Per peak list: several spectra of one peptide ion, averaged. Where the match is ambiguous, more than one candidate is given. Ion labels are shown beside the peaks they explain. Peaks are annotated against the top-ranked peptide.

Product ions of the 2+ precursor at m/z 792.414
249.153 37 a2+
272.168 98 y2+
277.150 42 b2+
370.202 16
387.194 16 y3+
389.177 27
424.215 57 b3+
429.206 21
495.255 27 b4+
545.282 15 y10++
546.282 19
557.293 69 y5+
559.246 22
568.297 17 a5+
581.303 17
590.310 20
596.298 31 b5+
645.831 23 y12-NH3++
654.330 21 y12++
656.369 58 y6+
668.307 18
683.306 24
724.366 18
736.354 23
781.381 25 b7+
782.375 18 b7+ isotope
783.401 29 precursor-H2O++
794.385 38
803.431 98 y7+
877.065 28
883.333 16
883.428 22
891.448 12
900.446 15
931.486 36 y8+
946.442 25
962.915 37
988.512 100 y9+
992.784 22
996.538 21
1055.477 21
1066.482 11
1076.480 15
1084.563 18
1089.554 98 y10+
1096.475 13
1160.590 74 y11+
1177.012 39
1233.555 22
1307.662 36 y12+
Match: LYFATGQFVGLDPR
ID confidence: 0.99
Competing matches: none found
Monoisotopic mass: 1582.8144 Da | Share of listed intensity explained: 63% | Bonds covered: 10 of 13

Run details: Organism: Zea mays. Ion dissociation was performed by CID.